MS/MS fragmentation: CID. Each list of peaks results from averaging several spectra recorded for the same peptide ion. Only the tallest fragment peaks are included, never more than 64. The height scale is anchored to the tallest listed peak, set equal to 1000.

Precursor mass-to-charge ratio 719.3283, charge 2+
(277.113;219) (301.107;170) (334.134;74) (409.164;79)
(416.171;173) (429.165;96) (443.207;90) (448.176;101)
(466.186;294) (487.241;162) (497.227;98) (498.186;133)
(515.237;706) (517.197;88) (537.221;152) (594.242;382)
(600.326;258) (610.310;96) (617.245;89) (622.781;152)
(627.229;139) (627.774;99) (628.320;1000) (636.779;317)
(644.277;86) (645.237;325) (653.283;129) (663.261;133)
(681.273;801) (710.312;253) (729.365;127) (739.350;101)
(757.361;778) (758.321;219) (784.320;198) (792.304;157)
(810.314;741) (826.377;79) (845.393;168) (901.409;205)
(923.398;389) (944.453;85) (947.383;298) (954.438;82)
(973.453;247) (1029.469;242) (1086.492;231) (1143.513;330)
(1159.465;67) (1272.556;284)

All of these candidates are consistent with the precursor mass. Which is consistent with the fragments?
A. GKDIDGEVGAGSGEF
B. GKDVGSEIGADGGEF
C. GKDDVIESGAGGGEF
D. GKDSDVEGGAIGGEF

Answer: C
The b and y ion matches total 4 for A, 7 for B, 17 for C and 8 for D.

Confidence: 0.99
Assigned peaks: 409.164 -> y4+; 466.186 -> y5+; 537.221 -> y6+; 594.242 -> y7+; 681.273 -> y8+; 810.314 -> y9+; 923.398 -> y10+; 416.171 -> b4+; 515.237 -> b5+; 628.320 -> b6+; 757.361 -> b7+; 901.409 -> b9+; 1029.469 -> b11+; 1086.492 -> b12+; 1143.513 -> b13+; 1272.556 -> b14+; 636.779 -> b14++; 277.113 -> y2-H2O+; 334.134 -> y3-H2O+; 448.176 -> y5-H2O+; 663.261 -> y8-H2O+; 792.304 -> y9-H2O+; 497.227 -> b5-H2O+; 610.310 -> b6-H2O+; 739.350 -> b7-H2O+; 826.377 -> b8-H2O+; 954.438 -> b10-H2O+; 627.774 -> b14-H2O++; 487.241 -> a5+; 600.326 -> a6+; 729.365 -> a7+; 710.312 -> prec-H2O++; 301.107 -> internal GGGE; 443.207 -> internal DDVI